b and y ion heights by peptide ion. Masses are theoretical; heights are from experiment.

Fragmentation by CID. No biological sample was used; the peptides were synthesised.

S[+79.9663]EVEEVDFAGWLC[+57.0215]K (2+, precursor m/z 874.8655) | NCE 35
297.048  0.010 b2; 307.143  0.100 y2; 396.117  0.220 b3
420.228  0.320 y3; 441.221  0.020 y7++; 498.734  0.080 y8++
525.159  0.070 b4; 548.268  0.010 y9++; 606.307  0.390 y4
654.202  0.150 b5; 663.328  0.740 y5; 677.311  0.070 y11++
726.845  0.190 y12++; 734.365  0.450 y6; 753.270  0.170 b6
791.366  0.130 y13++; 881.434  0.190 y7; 996.461  1.000 y8
1015.366  0.070 b8; 1086.403  0.070 b9; 1095.529  0.440 y9
1143.424  0.050 b10; 1224.572  0.380 y10; 1329.504  0.190 b11
1353.614  0.360 y11; 1442.588  0.090 b12; 1452.683  0.030 y12
1602.618  0.110 b13

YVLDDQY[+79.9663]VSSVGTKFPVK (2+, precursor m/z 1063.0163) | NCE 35
343.234  0.240 y3; 376.223  0.010 b3; 490.302  0.260 y4
491.250  0.110 b4; 606.277  0.080 b5; 618.397  0.080 y5
696.352  0.040 y12++; 719.445  0.080 y6; 734.336  0.020 b6
760.381  0.040 y13++; 776.466  1.000 y7; 817.895  0.330 y14++
875.535  0.370 y8; 931.950  0.410 y16++; 940.429  0.040 b16++
962.567  0.250 y9; 977.365  0.250 b7; 981.485  0.150 y17++
989.964  0.030 b17++; 1049.599  0.560 y10; 1076.434  0.120 b8
1148.667  0.410 y11; 1163.466  0.050 b9; 1250.498  0.050 b10
1349.566  0.120 b11; 1391.697  0.170 y12; 1406.588  0.020 b12
1519.756  0.050 y13; 1634.783  0.060 y14; 1635.730  0.050 b14
1749.809  0.040 y15; 1782.799  0.160 b15; 1978.920  0.020 b17

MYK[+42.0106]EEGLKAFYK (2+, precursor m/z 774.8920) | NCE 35
295.111  0.070 b2; 310.176  0.250 y2; 413.745  0.010 y7++
447.207  0.040 b7++; 457.245  0.240 y3; 465.217  0.690 b3
478.266  0.030 y8++; 511.255  0.040 b8++; 528.282  0.520 y4
542.787  0.030 y9++; 546.773  0.060 b9++; 594.259  0.160 b4
620.308  0.040 b10++; 627.840  0.770 y10++; 656.377  0.370 y5
701.839  0.050 b11++; 709.372  0.710 y11++; 723.302  0.130 b5
769.461  0.030 y6; 780.323  0.030 b6; 826.482  0.650 y7
893.407  0.250 b7; 955.525  0.630 y8; 1021.502  0.060 b8
1084.567  1.000 y9; 1092.539  0.260 b9; 1239.608  0.440 b10
1254.673  0.360 y10; 1402.671  0.240 b11; 1417.736  0.040 y11

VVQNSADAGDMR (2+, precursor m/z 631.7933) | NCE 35
199.144  0.040 b2; 306.159  0.250 y2; 327.203  0.140 b3
411.674  0.010 y8++; 421.186  0.060 y3; 441.246  0.060 b4
478.208  0.260 y4; 528.278  0.150 b5; 532.725  1.000 y10++
549.245  0.240 y5; 582.259  0.160 y11++; 599.315  0.110 b6
664.272  0.360 y6; 714.342  0.100 b7; 735.309  0.390 y7
785.379  0.090 b8; 822.341  0.230 y8; 842.400  0.030 b9
936.384  0.460 y9; 957.427  0.140 b10; 1064.443  0.200 y10
1088.468  0.030 b11

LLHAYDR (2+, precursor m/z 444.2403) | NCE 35
175.119  0.030 y1; 227.175  0.020 b2; 331.156  1.000 y5++
364.234  0.100 b3; 387.698  0.090 y6++; 435.271  0.110 b4
453.209  0.060 y3; 524.246  0.170 y4; 661.305  0.150 y5
713.362  0.030 b6